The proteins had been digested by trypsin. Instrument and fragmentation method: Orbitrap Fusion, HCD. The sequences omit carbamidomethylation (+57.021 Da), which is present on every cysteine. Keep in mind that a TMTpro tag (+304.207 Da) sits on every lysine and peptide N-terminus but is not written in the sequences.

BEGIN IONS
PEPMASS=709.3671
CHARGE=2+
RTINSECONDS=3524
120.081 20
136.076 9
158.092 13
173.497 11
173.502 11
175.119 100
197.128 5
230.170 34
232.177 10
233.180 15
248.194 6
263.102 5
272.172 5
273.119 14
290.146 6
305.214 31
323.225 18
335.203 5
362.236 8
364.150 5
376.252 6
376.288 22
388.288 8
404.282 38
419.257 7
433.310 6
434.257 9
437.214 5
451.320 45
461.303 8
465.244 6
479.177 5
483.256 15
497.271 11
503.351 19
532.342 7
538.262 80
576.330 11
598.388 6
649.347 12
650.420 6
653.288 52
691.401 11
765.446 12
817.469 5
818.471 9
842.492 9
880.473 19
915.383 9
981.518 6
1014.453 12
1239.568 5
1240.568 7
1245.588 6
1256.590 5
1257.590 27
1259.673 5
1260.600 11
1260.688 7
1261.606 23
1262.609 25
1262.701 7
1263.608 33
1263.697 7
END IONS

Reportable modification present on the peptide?
No.

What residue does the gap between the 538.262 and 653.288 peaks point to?
gap=115.026; residue=aspartate (D); residue mass=115.027

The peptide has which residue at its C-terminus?
R (arginine).

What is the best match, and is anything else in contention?
* VVFDDTFDR, probability 99%

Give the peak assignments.
y1 = 175.12; y4 = 538.26; y5 = 653.29; b1 = 404.28; intact tag = 305.21; a1 = 376.29; immonium F = 120.08; b5 = 880.47; b2 = 503.35; y2-NH3 = 273.12; y1-NH3 = 158.09; y8 = 1014.45; b4 = 765.45; y7 = 915.38; y2 = 290.15; b6 = 981.52; b3 = 650.42; int(FDDT) = 479.18; y3 = 437.21; int(FD) = 263.10; int(DTF) = 364.15

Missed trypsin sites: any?
Count: 0.

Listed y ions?
y1, y2, y3, y4, y5, y7 and y8.

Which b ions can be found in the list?
b1, b2, b3, b4, b5 and b6.

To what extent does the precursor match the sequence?
m/z (calc) = 709.3678; error = -0.9 ppm.